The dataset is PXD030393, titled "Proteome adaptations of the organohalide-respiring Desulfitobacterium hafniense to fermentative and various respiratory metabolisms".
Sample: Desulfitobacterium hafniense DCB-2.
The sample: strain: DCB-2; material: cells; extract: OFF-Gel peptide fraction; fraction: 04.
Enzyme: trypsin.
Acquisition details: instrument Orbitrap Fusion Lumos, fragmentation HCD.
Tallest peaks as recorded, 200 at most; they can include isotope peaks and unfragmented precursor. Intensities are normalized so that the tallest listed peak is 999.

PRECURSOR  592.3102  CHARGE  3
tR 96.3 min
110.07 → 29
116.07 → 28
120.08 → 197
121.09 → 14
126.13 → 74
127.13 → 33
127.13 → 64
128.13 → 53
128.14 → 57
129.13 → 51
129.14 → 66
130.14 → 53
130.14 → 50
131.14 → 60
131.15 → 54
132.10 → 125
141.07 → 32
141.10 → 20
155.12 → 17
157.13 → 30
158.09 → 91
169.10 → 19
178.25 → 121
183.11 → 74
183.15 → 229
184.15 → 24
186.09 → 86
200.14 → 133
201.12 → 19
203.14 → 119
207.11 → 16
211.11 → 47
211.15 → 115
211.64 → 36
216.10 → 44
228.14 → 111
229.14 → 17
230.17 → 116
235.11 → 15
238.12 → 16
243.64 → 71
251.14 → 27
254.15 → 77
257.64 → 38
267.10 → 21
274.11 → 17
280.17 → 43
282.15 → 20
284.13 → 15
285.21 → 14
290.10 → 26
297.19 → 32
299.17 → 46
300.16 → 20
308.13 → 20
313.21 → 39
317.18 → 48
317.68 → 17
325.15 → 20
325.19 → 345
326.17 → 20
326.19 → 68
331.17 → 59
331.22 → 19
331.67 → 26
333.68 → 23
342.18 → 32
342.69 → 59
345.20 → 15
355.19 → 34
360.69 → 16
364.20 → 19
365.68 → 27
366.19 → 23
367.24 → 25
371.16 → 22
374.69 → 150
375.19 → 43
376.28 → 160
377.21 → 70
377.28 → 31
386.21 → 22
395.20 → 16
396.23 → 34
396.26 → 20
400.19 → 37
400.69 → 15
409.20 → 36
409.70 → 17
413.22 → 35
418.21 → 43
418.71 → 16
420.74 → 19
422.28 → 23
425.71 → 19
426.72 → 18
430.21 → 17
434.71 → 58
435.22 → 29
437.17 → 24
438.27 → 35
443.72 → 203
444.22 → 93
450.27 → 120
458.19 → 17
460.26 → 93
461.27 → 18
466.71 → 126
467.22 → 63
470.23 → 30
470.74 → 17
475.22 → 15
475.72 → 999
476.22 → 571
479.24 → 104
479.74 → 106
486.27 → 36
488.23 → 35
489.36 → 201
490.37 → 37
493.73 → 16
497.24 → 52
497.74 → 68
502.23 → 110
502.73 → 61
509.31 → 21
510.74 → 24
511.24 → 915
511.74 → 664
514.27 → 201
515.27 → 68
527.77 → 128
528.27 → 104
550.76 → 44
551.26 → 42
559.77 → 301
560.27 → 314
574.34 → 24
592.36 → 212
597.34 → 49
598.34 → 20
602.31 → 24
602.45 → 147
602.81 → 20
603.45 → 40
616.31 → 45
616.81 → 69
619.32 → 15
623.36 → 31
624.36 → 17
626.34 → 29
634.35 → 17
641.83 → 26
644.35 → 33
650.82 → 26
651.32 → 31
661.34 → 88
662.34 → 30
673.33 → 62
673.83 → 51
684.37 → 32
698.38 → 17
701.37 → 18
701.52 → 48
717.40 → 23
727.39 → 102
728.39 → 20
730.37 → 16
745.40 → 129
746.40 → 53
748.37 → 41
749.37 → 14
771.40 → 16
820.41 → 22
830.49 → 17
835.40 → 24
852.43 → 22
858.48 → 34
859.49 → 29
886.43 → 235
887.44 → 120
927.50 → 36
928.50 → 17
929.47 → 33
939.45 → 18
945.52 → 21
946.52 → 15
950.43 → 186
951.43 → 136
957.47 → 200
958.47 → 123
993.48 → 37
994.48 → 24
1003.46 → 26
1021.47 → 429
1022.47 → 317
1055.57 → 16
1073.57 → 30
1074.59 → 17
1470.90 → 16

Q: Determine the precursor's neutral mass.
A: From (m/z − 1.00728) × 3 we get 1773.909 Da.

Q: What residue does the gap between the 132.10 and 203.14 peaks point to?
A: A difference of 71.04 is observed; it matches alanine (A), residue mass 71.04.

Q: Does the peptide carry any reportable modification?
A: Yes, this peptide carries a TMT 6/10/11-plex tag on the N-terminus and oxidation on M1.

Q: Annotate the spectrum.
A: y1 at 132.10, y2 at 203.14, b1 at 377.21, b2 at 514.27, b2 2+ at 257.64, b3 at 661.34, b3 2+ at 331.17, b4 at 748.37, b4 2+ at 374.69, b5 at 835.40, b5 2+ at 418.21, b6 at 950.43, b6 2+ at 475.72, b7 at 1021.47, b7 2+ at 511.24, b8 2+ at 559.77, b9 2+ at 616.31, b10 2+ at 673.33, y3-H2O at 299.17, y3-NH3 at 300.16, b2-CH4SO at 450.27, b3-CH4SO at 597.34, b4-CH4SO at 684.37, b4-H2O 2+ at 365.68, b5-CH4SO at 771.40, b5-H2O 2+ at 409.20, b6-CH4SO at 886.43, b6-H2O 2+ at 466.71, b7-CH4SO at 957.47, b7-H2O at 1003.46, b7-H2O 2+ at 502.23, b8-H2O 2+ at 550.76, a2 at 486.27, a7 at 993.48, int AP-CO at 141.10, int NA-CO at 158.09, int AP at 169.10, int PI-CO at 183.15, int NA at 186.09, int IN-CO at 200.14, int FS-CO at 207.11, int PI at 211.15, int IN at 228.14, int FS at 235.11, int SDA at 274.11, int DAP at 284.13, int SSD at 290.10, int PIN at 325.19, int NLN at 342.18, int SDAP at 371.16, int APIN at 396.23, int NLNA at 413.22, int FSSD at 437.17, int PINL at 438.27, int PINLNA at 623.36, H immonium at 110.07, F immonium at 120.08, whole tag at 230.17, reporter at 126.13, reporter at 127.13, reporter at 127.13, reporter at 128.13, reporter at 128.14, reporter at 129.13, reporter at 129.14, reporter at 130.14, reporter at 130.14, reporter at 131.14, reporter at 131.15, F immonium iso1 at 121.09, int PI-CO iso1 at 184.15, int IN iso1 at 229.14, int PIN iso1 at 326.19, b3 2+ iso1 at 331.67, b4-H2O 2+ iso1 at 366.19, b4 2+ iso1 at 375.19, b5-H2O 2+ iso1 at 409.70, b5 2+ iso1 at 418.71, b6-H2O 2+ iso1 at 467.22, b6 2+ iso1 at 476.22, b7-H2O 2+ iso1 at 502.73, b7 2+ iso1 at 511.74, b2 iso1 at 515.27, b8-H2O 2+ iso1 at 551.26, b8 2+ iso1 at 560.27, b3-CH4SO iso1 at 598.34, int PINLNA iso1 at 624.36, b3 iso1 at 662.34, b10 2+ iso1 at 673.83, b4 iso1 at 749.37, b6-CH4SO iso1 at 887.44, b6 iso1 at 951.43, b7-CH4SO iso1 at 958.47, a7 iso1 at 994.48, b7 iso1 at 1022.47

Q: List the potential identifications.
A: (tmt)-M(ox)HFSSDAPINLNAL (0.98)

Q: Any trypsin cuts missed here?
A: The peptide contains none.

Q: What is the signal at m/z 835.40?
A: The signal at m/z 835.40 is annotated b5: the first 5 residues (MHFSS), charge 1+.